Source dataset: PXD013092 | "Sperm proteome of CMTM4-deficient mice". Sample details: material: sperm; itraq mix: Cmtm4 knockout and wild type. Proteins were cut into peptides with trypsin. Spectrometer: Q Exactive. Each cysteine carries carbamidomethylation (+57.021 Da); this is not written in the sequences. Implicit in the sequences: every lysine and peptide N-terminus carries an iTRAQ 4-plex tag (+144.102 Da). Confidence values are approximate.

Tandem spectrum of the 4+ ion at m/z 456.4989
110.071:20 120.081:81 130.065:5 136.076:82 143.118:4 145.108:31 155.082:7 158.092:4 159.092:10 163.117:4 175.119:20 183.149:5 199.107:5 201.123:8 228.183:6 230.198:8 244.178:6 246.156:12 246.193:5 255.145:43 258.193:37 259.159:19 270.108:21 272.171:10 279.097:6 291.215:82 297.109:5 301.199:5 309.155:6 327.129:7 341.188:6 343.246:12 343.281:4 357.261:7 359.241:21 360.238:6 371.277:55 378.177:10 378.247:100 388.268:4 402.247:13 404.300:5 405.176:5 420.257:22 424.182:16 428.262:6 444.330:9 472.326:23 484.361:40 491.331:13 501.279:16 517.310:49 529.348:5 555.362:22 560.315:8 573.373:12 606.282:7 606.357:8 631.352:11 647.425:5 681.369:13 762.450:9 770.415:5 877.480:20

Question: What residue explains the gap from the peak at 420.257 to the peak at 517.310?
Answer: They sit 97.053 apart, and that matches proline (P) (residue mass 97.053).

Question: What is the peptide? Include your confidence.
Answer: TLLTPGPGDYFPEK (99%)

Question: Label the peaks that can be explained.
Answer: 120.08: imm(F), 136.08: imm(Y), 145.11: intact tag, 246.16: b1, 259.16: y3++, 270.11: PGD internal, 291.22: y1, 309.16: PGPG internal, 327.13: GPGD internal, 359.24: b2, 402.25: y2-H2O, 420.26: y2, 424.18: PGPGD internal, 444.33: a3, 472.33: b3, 517.31: y3, 555.36: b4-H2O, 573.37: b4

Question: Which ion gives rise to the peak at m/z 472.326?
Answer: The annotation at m/z 472.326 is b3, which stands for the first 3 residues (TLL), charge 1+.

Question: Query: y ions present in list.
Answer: y1, y2 and y3.

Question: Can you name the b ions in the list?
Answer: b1, b2, b3 and b4.

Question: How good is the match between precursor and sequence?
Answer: The calculated m/z is 456.5012, so the error is -5.0 ppm.